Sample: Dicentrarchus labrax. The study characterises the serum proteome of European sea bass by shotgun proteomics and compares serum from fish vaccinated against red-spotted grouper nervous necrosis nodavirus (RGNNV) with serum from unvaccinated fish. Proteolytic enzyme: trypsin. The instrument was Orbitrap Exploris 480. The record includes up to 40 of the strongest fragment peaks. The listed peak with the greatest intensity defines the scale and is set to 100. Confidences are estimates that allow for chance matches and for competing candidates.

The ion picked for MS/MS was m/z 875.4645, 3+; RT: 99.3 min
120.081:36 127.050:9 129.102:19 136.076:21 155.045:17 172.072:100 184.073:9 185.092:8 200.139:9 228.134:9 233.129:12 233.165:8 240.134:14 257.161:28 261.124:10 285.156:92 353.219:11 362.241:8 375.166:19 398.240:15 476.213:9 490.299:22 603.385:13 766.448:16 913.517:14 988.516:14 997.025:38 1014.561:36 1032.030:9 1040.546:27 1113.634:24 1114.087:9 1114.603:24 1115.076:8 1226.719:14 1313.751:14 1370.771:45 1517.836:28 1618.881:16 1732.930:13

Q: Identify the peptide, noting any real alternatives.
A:
1. GNILFSPYNTFGSLVTFYLGASKK (99%)

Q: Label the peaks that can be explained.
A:
120.081,imm. F
129.102,y1-H2O
136.076,imm. Y
155.045,b2-NH3
172.072,b2
185.092,internal-SP
200.139,internal-NI-CO
228.134,internal-NI
233.129,internal-PY-CO
257.161,a3
261.124,internal-PY
285.156,b3
362.241,y3
375.166,internal-PYN
398.240,b4
476.213,internal-PYNT
490.299,y5
603.385,y6
766.448,y7
913.517,y8
988.516,y18-NH3^2
997.025,y18^2
1014.561,y9
1032.030,y19-NH3^2
1040.546,y19^2
1113.634,y10
1114.087,y20^2
1226.719,y11
1313.751,y12
1370.771,y13
1517.836,y14
1618.881,y15
1732.930,y16